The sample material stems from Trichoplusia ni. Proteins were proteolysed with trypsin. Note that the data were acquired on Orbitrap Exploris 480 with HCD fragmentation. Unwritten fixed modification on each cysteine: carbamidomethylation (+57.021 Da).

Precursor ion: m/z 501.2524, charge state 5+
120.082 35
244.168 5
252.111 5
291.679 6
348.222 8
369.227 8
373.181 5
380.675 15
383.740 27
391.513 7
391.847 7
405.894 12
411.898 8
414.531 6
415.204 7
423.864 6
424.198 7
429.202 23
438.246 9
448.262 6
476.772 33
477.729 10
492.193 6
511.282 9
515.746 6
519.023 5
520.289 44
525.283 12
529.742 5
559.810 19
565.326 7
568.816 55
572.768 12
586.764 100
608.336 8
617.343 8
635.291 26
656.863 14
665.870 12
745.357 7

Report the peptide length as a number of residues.
The peptide has 23 residues.

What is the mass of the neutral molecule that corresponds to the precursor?
2501.226 Da = 5 × (m/z − 1.00728).

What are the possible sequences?
[-17.0265]-QGFPPHHHHNPPPSGEALGRPPR
Match probability: 99%
Not ruled out: nothing close

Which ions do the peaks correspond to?
m/z 120.082: Imm-F
m/z 252.111: int. HN
m/z 291.679: y5++
m/z 348.222: y6++
m/z 369.227: y3
m/z 383.740: y7++
m/z 391.513: b10+++
m/z 391.847: b10+++ isotope
m/z 411.898: y12+++
m/z 423.864: b11+++
m/z 424.198: b11+++ isotope
m/z 448.262: y8++
m/z 476.772: y9++
m/z 511.282: y10-H2O++
m/z 520.289: y10++
m/z 529.742: b9++
m/z 559.810: y11-H2O++
m/z 565.326: y5-NH3
m/z 568.816: y11++
m/z 586.764: b10++
m/z 608.336: y12-H2O++
m/z 617.343: y12++
m/z 635.291: b11++
m/z 656.863: y13-H2O++
m/z 665.870: y13++

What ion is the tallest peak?
The ion b10++ gives the peak at m/z 586.764; it corresponds to the first 10 residues (QGFPPHHHHN), charge 2+.